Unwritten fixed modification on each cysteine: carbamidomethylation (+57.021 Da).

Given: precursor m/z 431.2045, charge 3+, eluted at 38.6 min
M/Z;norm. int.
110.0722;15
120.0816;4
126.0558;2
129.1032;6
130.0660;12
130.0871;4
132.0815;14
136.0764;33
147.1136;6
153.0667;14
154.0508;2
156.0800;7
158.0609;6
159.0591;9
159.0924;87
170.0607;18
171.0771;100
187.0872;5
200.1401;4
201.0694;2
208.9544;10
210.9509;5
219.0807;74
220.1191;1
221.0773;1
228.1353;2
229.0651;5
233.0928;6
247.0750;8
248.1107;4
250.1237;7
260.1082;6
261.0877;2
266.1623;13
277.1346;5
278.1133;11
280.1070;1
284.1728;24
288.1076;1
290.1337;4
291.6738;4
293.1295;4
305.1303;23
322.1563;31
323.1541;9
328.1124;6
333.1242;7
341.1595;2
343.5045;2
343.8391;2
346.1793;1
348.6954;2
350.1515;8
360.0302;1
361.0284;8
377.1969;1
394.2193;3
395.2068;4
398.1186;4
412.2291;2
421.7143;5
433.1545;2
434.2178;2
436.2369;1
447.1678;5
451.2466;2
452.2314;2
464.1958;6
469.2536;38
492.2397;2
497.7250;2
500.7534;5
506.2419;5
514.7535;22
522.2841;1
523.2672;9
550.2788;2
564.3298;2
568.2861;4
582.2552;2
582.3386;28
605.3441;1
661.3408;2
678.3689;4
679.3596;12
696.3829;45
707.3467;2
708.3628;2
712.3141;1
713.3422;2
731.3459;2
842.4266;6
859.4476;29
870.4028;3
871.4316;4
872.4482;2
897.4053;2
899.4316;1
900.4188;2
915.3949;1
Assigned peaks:
147.1136: y1 +K
284.1728: y2 +H
412.2291: y3 +Q
469.2536: y4 +G
582.3386: y5 +L
291.6738: y5^2+
696.3829: y6 +N
348.6954: y6^2+
859.4476: y7 +Y
523.2672: y8^2+ +W
247.0750: b2 +DM
433.1545: b3 +W
129.1032: y1-H2O
130.0871: y1-NH3
266.1623: y2-H2O
394.2193: y3-H2O
395.2068: y3-NH3
451.2466: y4-H2O
452.2314: y4-NH3
679.3596: y6-NH3
842.4266: y7-NH3
421.7143: y7-NH3^2+
514.7535: y8-NH3^2+
229.0651: b2-H2O
219.0807: a2
200.1401: internal NL-CO
228.1353: internal NL
278.1133: internal YN
322.1563: internal WY-CO
350.1515: internal WY
464.1958: internal WYN
110.0722: H immonium
136.0764: Y immonium
159.0924: W immonium
Putative peptide: DMWYNLGQHK [near certain]
Molecular formula: C58H82N16O16S
Monoisotopic mass: 1290.5815 Da
Precursor error: +7.8 ppm
Cleavages seen: 8 of 9
Protein: Dedicator of cytokinesis protein 1 (DOCK1, Q14185)
Taxon: Homo sapiens
Precursor neutral mass: 1290.592 Da
Order taken from the database: D1-M2

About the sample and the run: The sample is from Homo sapiens. The proteins were cleaved with trypsin. Fragmentation used: HCD.